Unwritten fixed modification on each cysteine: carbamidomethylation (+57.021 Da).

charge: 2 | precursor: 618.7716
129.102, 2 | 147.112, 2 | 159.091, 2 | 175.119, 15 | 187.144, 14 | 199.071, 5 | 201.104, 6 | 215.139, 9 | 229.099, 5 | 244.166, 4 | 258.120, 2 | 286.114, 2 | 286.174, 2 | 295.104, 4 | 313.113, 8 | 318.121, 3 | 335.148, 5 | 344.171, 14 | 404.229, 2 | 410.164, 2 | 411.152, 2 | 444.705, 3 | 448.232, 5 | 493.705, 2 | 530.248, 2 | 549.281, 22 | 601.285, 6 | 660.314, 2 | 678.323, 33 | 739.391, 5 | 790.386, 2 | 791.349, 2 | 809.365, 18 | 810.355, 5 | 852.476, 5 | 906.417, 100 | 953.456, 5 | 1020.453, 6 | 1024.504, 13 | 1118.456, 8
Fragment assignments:
y1 +R: 175.119
y2 +C: 335.148
y3 +L: 448.232
y4 +T: 549.281
y5 +E: 678.323
y6 +M: 809.365
y7 +P: 906.417
y8 +N: 1020.453
y2-NH3: 318.121
y5-H2O: 660.314
y6-H2O: 791.349
y7-H2O++: 444.705
b2-H2O: 199.071
b3-H2O: 313.113
b4-H2O: 410.164
b4-NH3: 411.152
int TL-CO: 187.144
int PM-CO: 201.104
int TL: 215.139
int PM: 229.099
Candidate: ESNPMETLCR - 99%
Modifications: only the fixed ones
Bond coverage: 8 of 9
Neutral mass: 1235.529 Da
Order not shown by the fragments: E1-S2

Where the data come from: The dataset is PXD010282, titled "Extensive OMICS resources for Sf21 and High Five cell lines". The study's record names Spodoptera frugiperda and Trichoplusia ni. Sample details: strain: High Five; material: cells; extract: tryptic peptides, high pH reversed-phase prefractionated; method: MaxQuant Andromeda peak list, HCD FTMS. Cleaved with trypsin. Multiply charged fragments may be listed at their singly charged m/z, since the data were charge-deconvoluted.